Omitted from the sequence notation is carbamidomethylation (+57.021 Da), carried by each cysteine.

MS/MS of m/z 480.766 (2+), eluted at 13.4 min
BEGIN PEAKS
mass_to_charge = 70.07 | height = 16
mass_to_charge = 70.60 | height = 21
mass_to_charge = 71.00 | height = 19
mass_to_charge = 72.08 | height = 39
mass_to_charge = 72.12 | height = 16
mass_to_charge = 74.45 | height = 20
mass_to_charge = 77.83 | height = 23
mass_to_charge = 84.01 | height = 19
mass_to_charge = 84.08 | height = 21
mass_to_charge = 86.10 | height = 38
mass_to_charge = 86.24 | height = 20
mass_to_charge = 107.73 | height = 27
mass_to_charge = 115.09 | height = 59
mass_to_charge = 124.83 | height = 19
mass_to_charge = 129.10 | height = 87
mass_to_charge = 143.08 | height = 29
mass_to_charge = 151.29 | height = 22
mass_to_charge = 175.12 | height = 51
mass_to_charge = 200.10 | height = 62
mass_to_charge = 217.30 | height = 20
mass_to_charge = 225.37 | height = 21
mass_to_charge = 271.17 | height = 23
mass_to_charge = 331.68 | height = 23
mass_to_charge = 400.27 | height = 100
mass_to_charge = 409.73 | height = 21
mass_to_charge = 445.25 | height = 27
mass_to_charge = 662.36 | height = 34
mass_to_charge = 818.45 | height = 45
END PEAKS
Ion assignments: y1 (175.12); y3 (400.27); y5 (662.36); y5^2 (331.68); y7 (818.45); y7^2 (409.73); y8^2 (445.25); b2 (143.08); b3 (200.10); a2 (115.09); imm P (70.07); imm V (72.08); imm K-NH3 (84.08)
Assignment: AAGVFDPKR
Assignment confidence: very high
Modified residues: none
Monoisotopic mass: 959.5189 Da
Matched intensity: 57%
Source protein: malate dehydrogenase (ASPBRDRAFT_67945, A0A1L9UC22)
Residues: 135-143
Taxon: Aspergillus brasiliensis
Measured neutral mass: 959.517 Da
Stretches of unproven order: F5-D6, P7-K8

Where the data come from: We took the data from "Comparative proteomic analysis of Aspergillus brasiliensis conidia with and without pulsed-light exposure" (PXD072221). Biological source: Aspergillus brasiliensis CBS 101740. Proteins were digested with trypsin. The instrument in this experiment was Q Exactive HF.